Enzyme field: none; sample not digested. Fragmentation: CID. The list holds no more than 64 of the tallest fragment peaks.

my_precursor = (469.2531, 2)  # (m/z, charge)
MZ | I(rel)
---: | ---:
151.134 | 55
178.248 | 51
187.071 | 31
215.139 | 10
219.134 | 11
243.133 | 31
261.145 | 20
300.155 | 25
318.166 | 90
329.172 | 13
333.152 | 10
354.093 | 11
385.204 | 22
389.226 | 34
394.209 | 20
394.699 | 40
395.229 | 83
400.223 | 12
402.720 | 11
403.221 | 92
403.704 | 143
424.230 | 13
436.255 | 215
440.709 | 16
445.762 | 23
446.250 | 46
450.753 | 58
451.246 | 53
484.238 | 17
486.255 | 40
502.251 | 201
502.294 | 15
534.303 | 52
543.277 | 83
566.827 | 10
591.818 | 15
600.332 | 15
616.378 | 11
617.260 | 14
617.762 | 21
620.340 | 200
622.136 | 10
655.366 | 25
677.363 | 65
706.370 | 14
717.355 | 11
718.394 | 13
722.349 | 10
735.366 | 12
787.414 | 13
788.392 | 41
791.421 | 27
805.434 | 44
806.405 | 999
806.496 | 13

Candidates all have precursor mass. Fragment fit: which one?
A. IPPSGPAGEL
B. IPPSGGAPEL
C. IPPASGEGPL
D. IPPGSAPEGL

The answer is A. The number of matched b and y ions is 8 for A, 6 for B, 1 for C and 4 for D.

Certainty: 98%
Peak labels:
187.071  internal-GE
243.133  y2-H2O
261.145  y2
300.155  y3-H2O
318.166  y3
395.229  b4
486.255  y5
543.277  y6
620.340  b7
677.363  b8
788.392  b9-H2O
806.405  b9